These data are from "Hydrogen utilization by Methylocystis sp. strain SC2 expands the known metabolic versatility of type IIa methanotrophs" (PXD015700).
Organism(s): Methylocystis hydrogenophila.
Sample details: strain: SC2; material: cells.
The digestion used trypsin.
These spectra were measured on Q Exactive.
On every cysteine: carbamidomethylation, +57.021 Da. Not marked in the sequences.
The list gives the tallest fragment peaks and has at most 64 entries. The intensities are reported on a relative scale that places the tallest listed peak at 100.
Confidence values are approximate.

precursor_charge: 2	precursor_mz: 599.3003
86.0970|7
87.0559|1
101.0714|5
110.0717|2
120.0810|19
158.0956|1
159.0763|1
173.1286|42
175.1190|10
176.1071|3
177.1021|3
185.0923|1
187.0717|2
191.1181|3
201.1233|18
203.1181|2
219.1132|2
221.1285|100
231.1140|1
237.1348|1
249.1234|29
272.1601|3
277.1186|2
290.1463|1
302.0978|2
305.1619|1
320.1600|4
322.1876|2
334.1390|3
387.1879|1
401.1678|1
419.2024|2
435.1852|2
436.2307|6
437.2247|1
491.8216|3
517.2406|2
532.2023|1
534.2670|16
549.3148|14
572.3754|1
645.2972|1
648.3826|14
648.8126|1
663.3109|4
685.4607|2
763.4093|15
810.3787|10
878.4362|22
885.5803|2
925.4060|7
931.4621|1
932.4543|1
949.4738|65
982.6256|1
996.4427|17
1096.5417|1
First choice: TFADDVINFR
Certainty: very strong
Not ruled out: n/a
Monoisotopic mass: 1196.5826 Da
Bond coverage: 9 of 9
Identified fragments: 175.1190 is y1; 322.1876 is y2; 436.2307 is y3; 549.3148 is y4; 648.3826 is y5; 763.4093 is y6; 878.4362 is y7; 949.4738 is y8; 1096.5417 is y9; 249.1234 is b2; 320.1600 is b3; 435.1852 is b4; 305.1619 is y2-NH3; 419.2024 is y3-NH3; 931.4621 is y8-H2O; 932.4543 is y8-NH3; 231.1140 is b2-H2O; 532.2023 is b5-H2O; 221.1285 is a2; 159.0763 is int(AD-CO); 187.0717 is int(AD); 191.1181 is int(FA-CO); 219.1132 is int(FA); 302.0978 is int(ADD); 334.1390 is int(FAD); 86.0970 is immonium L/I; 87.0559 is immonium N; 120.0810 is immonium F
Probably mixed in: TDPSIIGGIVVK, charge 2, m/z 599.86; its peaks: 401.1678 is b4; 572.3754 is y6; 685.4607 is y7; 885.5803 is y9; 982.6256 is y10